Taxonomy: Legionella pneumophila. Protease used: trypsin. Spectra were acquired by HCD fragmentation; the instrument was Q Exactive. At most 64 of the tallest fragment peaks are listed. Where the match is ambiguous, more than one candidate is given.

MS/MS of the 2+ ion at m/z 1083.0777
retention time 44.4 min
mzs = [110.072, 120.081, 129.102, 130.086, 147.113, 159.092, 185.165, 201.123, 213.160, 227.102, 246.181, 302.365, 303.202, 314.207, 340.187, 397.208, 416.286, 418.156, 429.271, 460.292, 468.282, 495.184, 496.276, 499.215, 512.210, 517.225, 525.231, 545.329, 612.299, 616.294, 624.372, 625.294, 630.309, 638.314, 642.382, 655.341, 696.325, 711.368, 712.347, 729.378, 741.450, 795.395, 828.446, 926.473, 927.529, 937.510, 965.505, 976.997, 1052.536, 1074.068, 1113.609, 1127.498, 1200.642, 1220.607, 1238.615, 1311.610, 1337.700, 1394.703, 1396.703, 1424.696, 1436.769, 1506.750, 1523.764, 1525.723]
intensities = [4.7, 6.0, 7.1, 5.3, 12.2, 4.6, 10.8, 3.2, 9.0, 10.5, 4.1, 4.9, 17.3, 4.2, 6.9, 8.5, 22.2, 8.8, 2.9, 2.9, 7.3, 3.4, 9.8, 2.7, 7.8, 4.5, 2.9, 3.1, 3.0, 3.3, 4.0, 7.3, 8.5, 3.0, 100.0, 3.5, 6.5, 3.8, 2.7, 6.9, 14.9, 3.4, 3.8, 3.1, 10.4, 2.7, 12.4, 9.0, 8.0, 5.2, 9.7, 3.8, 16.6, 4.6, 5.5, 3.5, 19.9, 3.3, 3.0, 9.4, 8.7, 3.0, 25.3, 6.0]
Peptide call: LVTSNDVVHSWWVPELGVK (99%)
Formula: C101H153N25O28; Monoisotopic mass: 2164.1317 Da; Backbone bonds with an ion: 15 of 18; Neutral mass: 2164.141 Da; Specificity: one end was not made by the enzyme
Fragment matches: 110.072 is imm H | 129.102 is y1-H2O | 130.086 is y1-NH3 | 147.113 is y1 | 159.092 is imm W | 185.165 is a2 | 201.123 is int. VT | 213.160 is b2 | 227.102 is int. PE | 246.181 is y2 | 303.202 is y3 | 314.207 is b3 | 340.187 is int. PEL | 397.208 is int. PELG | 416.286 is y4 | 418.156 is int. TSND | 496.276 is int. PELGV | 545.329 is y5 | 612.299 is b6-H2O | 624.372 is y6-H2O | 630.309 is b6 | 642.382 is y6 | 711.368 is b7-H2O | 712.347 is b7-NH3 | 729.378 is b7 | 741.450 is y7 | 828.446 is b8 | 926.473 is y16^2 | 927.529 is y8 | 937.510 is a9 | 965.505 is b9 | 976.997 is y17^2 | 1052.536 is b10 | 1074.068 is precursor-H2O^2 | 1113.609 is y9 | 1200.642 is y10 | 1220.607 is b11-H2O | 1238.615 is b11 | 1337.700 is y11 | 1396.703 is a12 | 1424.696 is b12 | 1436.769 is y12 | 1506.750 is b13-NH3 | 1523.764 is b13